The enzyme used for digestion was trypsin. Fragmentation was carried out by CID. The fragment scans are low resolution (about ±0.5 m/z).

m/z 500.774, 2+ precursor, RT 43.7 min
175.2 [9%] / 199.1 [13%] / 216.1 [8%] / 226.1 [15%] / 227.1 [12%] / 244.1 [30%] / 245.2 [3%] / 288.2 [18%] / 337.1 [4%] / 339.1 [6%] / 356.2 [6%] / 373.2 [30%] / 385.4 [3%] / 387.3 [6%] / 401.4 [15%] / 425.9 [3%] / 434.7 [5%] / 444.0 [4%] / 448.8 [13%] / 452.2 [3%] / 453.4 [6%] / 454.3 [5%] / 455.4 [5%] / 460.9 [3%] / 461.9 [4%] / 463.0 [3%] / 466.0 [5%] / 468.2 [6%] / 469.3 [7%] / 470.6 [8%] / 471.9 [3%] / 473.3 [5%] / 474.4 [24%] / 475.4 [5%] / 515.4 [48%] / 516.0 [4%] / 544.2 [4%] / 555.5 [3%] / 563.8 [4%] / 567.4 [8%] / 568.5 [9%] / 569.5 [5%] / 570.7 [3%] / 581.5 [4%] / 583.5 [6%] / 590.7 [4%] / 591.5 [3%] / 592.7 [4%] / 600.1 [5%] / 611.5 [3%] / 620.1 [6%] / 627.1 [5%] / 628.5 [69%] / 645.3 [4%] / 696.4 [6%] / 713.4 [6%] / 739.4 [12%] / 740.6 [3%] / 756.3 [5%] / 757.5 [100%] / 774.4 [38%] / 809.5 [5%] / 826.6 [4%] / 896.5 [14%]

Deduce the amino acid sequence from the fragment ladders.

Precursor record: m/z 500.774 | charge 2+ | neutral mass 999.533 Da.

In the y series, reading runs from the C-terminus and begins at water plus a proton (19.018):
y1 175.2: +156.2 = R
y2 288.2: +113.0 = L/I
y3 401.4: +113.2 = L/I
y4 515.4: +114.0 = N
y5 628.5: +113.1 = L/I
y6 757.5: +129.0 = E
Taking the last y ion from MH+ leaves 243.0 = perhaps D + K/Q, or E + N, or G + W, or R + S (order unknown)

Reading the b ions from the N-terminus, with a proton (1.007) as the start:
b2 244.1: +243.1 = perhaps D + K/Q, or E + N, or G + W, or R + S (order unknown)
b3 373.2: +129.1 = E
b? 713.4: +340.2 = a gap, left open
b? 826.6: +113.2 = L/I
From the last b ion up to MH+ less water: 155.9 = R

So far the sequence reads [gap 243.1]ELNLLR, with masses in place of the unread parts. Leu and Ile weigh the same, so both are written L.

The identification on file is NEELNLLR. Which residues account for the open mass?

- NE: calculated 243.086, observed 243.1
Total: 999.535 Da calculated, 999.533 Da from the precursor.

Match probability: 99%
Fragment annotation: y1 at 175.2, a2 at 216.1, b2-H2O at 226.1, b2 at 244.1, y2 at 288.2, b3-NH3 at 356.2, b3 at 373.2, y3 at 401.4, b4-H2O at 468.2, y4 at 515.4, y5-NH3 at 611.5, y5 at 628.5, b6-NH3 at 696.4, b6 at 713.4, y6-H2O at 739.4, y6-H2O 13C at 740.6, y6 at 757.5, b7-NH3 at 809.5, b7 at 826.6